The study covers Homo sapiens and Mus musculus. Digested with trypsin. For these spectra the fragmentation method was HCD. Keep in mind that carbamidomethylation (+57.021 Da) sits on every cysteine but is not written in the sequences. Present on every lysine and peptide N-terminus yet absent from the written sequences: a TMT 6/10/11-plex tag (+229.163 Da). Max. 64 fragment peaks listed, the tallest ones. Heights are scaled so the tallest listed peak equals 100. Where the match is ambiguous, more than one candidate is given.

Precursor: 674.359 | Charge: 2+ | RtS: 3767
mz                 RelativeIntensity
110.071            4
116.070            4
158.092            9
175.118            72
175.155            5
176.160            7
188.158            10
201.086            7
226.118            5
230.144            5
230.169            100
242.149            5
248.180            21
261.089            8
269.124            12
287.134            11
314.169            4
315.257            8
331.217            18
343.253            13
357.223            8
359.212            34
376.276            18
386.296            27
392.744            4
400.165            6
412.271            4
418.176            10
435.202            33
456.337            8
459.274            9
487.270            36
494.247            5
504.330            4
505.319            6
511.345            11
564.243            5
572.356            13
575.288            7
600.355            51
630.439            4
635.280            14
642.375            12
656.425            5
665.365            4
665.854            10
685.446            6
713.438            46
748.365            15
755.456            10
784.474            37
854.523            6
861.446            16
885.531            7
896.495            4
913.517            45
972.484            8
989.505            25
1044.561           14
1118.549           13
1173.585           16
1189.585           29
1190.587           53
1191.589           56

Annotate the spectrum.
y1: 175.118
y3: 435.202
y4: 564.243
y5: 635.280
y6: 748.365
y7: 861.446
y8: 989.505
b1: 359.212
b2: 487.270
b3: 600.355
b4: 713.438
b5: 784.474
b6: 913.517
b7: 1044.561
y1-NH3: 158.092
y2-NH3: 287.134
y3-NH3: 418.176
y8-NH3: 972.484
b6-NH3: 896.495
a1: 331.217
a2: 459.274
a3: 572.356
a4: 685.446
int. AE: 201.086
int. QL: 242.149
int. EM: 261.089
int. LAE: 314.169
tag ion: 230.169

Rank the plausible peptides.
EQLLAEMER (99%)

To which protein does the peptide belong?
Liprin-alpha-3 (PPFIA3, O75145, Homo sapiens), residues 481 to 489; number of other genes with the same peptide: 1.